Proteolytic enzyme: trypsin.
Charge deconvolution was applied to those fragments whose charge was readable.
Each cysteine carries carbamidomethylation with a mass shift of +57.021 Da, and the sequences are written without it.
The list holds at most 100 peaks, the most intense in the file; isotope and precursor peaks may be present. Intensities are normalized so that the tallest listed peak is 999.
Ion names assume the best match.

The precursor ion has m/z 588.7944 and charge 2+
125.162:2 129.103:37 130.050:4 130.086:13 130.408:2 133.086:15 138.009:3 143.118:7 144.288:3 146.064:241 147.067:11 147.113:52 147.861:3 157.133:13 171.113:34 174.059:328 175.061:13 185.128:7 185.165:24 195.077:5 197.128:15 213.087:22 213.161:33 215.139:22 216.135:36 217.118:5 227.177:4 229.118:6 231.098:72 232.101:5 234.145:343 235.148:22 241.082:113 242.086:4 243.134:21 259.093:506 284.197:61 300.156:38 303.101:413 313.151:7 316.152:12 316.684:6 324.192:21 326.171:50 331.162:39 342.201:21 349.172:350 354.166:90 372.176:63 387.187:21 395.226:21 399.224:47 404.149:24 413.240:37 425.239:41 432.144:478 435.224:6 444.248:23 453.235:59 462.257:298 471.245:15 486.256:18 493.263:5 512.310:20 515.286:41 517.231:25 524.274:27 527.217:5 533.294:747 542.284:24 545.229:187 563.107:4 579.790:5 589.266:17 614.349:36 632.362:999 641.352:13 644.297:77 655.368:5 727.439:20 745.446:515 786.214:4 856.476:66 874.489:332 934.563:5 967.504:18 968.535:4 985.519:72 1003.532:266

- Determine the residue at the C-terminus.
  Lysine, symbol K.

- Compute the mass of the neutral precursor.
  1175.574 Da = 2 × (m/z − 1.00728).

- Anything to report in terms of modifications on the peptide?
  Yes, the peptide carries acetylation on the N-terminus.

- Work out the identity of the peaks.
  147.113 → y1 +K
234.145 → y2 +S
349.172 → y3 +D
462.257 → y4 +L
533.294 → y5 +A
632.362 → y6 +V
316.684 → y6(2+)
745.446 → y7 +I
874.489 → y8 +E
1003.532 → y9 +E
174.059 → b1 +(+42.01)-M
303.101 → b2 +E
432.144 → b3 +E
545.229 → b4 +I
644.297 → b5 +V
129.103 → y1-H2O
130.086 → y1-NH3
216.135 → y2-H2O
217.118 → y2-NH3
331.162 → y3-H2O
444.248 → y4-H2O
515.286 → y5-H2O
614.349 → y6-H2O
727.439 → y7-H2O
856.476 → y8-H2O
985.519 → y9-H2O
493.263 → y9-H2O(2+)
527.217 → b4-H2O
146.064 → a1
404.149 → a3
517.231 → a4
579.790 → prec-H2O(2+)
143.118 → int(VA-CO)
157.133 → int(AL-CO)
171.113 → int(VA)
185.128 → int(AL)
185.165 → int(IV-CO)
213.161 → int(IV)
215.139 → int(EI-CO)
229.118 → int(LD)
231.098 → int(EE-CO)
241.082 → int(EE-H2O)
243.134 → int(EI)
259.093 → int(EE)
284.197 → int(IVA)
300.156 → int(ALD)
316.152 → int(LDS)
324.192 → int(EIV-H2O)
342.201 → int(EIV)
354.166 → int(EEI-H2O)
372.176 → int(EEI)
387.187 → int(ALDS)
399.224 → int(VALD)
413.240 → int(EIVA)
471.245 → int(EEIV)
147.067 → a1 iso1
175.061 → b1 iso1
232.101 → int(EE-CO) iso1
235.148 → y2 iso1
242.086 → int(EE-H2O) iso1

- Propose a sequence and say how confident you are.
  {"(+42.01)-MEEIVALDSK": 0.99}

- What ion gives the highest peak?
  That's y6 at m/z 632.362, in other words the last 6 residues (VALDSK), charge 1+.